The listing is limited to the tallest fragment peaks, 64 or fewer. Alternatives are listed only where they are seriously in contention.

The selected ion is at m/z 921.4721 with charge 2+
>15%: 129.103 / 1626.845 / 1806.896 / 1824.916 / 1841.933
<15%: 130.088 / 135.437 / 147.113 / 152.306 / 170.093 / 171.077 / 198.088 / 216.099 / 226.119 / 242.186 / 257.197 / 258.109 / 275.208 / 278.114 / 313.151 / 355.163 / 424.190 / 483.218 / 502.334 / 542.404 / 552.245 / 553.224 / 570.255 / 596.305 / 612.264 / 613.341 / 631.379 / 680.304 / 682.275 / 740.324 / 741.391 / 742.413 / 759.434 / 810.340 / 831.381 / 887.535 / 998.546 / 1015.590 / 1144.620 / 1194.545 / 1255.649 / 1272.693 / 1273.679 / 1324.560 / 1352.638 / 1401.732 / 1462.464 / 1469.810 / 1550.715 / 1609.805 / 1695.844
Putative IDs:
#1 QSPQEQEQKQENLKK (prob. 99%)
Formula: C76H128N24O29; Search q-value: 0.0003; Protein match: High-affinity glutamine permease (GNP1, P48813); Location: 133-147; Organism: Saccharomyces cerevisiae; Measured neutral mass: 1840.930 Da; Order not shown by the fragments: Q1-S2, N12-L13
Peak annotations:
y13: 1626.845
p: 1841.933
y1-H2O: 129.103
y2: 275.208
internal PQ: 226.119
y9: 1144.620
internal PQE: 355.163
y8: 1015.590
y13-NH3: 1609.805
y6: 759.434
y4: 502.334
internal PQEQ: 483.218
y7: 887.535
b2-H2O: 198.088
b14: 1695.844
y11: 1401.732
b3: 313.151
y10-NH3: 1255.649
y5: 631.379
y6-NH3: 742.413
internal PQEQE: 612.264
y8-NH3: 998.546
y1: 147.113
internal QE: 258.109
internal PQEQEQ: 740.324
b7-NH3: 810.340
b4-NH3: 424.190
b2: 216.099
b5: 570.255
internal LK: 242.186
y10: 1272.693
b5-NH3: 553.224
b13-NH3: 1550.715
y2-H2O: 257.197
b5-H2O: 552.245
b6-H2O: 680.304
b10-NH3: 1194.545
y1-NH3: 130.088

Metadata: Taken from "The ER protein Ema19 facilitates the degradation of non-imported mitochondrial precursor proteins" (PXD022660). The study's record names Chlamydomonas reinhardtii and Saccharomyces cerevisiae. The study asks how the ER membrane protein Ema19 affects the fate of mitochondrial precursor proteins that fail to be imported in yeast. Recorded for this sample: material: cell lysate; medium: full medium with 2% glucose; extract: GFP-Trap co-immunoprecipitation, on-bead tryptic digest. The proteins were cleaved with trypsin. Spectra were acquired on Q Exactive HF. Peaks come from MaxQuant's processed lists, in which most multiply charged fragments are given as 1+.